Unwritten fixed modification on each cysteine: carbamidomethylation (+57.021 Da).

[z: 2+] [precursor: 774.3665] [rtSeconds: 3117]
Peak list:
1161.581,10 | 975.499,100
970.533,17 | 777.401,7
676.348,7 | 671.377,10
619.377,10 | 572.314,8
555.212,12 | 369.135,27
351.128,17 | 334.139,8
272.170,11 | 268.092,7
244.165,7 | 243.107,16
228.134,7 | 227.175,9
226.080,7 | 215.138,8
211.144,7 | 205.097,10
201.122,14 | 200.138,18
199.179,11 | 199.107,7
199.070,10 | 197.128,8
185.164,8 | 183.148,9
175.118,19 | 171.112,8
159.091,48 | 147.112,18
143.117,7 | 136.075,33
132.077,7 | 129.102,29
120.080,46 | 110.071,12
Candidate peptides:
#1 TN[-17.0265]STWPTTWFAPR: fair, 75%
Measured neutral mass: 1546.718 Da
Marked peaks:
175.118 → y1
272.170 → y2
676.348 → y5
777.401 → y6
975.499 → y8
1161.581 → y9
199.070 → b2
268.092 → b3-H2O
369.135 → b4-H2O
555.212 → b5-H2O
171.112 → internal PT-CO
199.107 → internal PT
120.080 → imm. F
159.091 → imm. W

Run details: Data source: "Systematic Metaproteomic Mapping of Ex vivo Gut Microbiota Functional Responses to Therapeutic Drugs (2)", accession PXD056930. The study tests how 312 therapeutic compounds affect the metaproteomes of six ex vivo cultured human gut microbiota, looking at functional redundancy and antimicrobial resistance proteins. This deposit holds two label-free runs from the drug-screen plates. The peptides come from proteins digested with trypsin. Fragmentation was carried out by HCD, with Orbitrap Exploris 480 as the instrument.